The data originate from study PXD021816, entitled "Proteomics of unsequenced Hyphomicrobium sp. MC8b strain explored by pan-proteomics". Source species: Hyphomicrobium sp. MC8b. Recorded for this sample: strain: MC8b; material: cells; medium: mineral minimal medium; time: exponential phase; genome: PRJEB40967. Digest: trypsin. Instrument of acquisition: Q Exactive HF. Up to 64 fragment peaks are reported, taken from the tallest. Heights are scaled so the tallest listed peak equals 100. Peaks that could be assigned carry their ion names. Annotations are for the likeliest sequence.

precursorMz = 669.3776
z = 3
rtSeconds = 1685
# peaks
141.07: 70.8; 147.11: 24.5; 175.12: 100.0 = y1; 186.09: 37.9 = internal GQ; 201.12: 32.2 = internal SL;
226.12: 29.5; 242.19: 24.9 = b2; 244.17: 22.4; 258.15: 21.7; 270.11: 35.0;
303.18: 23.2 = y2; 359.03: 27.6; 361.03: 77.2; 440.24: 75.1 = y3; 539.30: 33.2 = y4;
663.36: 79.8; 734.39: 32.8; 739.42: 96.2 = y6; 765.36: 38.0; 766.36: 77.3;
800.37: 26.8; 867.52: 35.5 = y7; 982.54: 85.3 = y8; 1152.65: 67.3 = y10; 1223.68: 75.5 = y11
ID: IKGQINEAGLDKSLVHQR, probability 0.99
Modifications: none | Precursor error: +2.0 ppm | Matched intensity: 55% | Cleavages seen: 10 of 17 | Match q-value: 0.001 | Protein match: Signal recognition particle protein (ffh, A0A1I7NSS1) | Precursor neutral mass: 2005.111 Da